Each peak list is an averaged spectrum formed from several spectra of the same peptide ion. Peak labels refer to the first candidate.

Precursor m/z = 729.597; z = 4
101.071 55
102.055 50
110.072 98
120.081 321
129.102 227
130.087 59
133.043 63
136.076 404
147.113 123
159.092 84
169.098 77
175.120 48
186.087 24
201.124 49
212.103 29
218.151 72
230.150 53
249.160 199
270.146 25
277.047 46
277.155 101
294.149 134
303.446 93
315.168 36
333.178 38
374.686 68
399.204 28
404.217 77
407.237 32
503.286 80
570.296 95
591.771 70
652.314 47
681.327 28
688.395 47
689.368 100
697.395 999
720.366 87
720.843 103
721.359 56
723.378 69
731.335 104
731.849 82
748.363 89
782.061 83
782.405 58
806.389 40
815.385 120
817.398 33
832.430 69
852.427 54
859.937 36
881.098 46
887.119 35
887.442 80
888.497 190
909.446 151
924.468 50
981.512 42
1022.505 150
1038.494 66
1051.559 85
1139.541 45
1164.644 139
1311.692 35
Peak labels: 147.113 y1 +K; 218.151 y2 +A; 333.178 y3 +D; 404.217 y4 +A; 503.286 y5 +V; 689.368 y6 +W; 852.427 y7 +Y; 909.446 y8 +G; 1038.494 y9 +E; 1139.541 y10 +T; 277.155 b2 +YI; 817.398 b7; 652.314 b13^2; 731.335 b15^2 +GT; 815.385 b17^2 +PA; 129.102 y1-H2O; 130.087 y1-NH3; 201.124 y2-NH3; 315.168 y3-H2O; 806.389 b17-H2O^2; 249.160 a2; 270.146 internal TPA; 102.055 E immonium; 110.072 H immonium; 120.081 F immonium; 136.076 Y immonium; 159.092 W immonium
Ranking:
1. YIGSMHKGSDGAVGTPAFTEGYWVADAK - 0.99
Formula: C131H191N33O41S
Theoretical neutral mass: 2914.3596 Da
Backbone bonds with an ion: 15 of 27
From protein: Catecholate siderophore receptor Fiu (fiu, P75780)
Position in protein: 683-710
Taxon: Escherichia coli
Stretches of unproven order: Y1-I2, G3-K7, G8-V13, G14-T15, P16-A17

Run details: Sample species: Escherichia coli. Precursor fragmentation: HCD.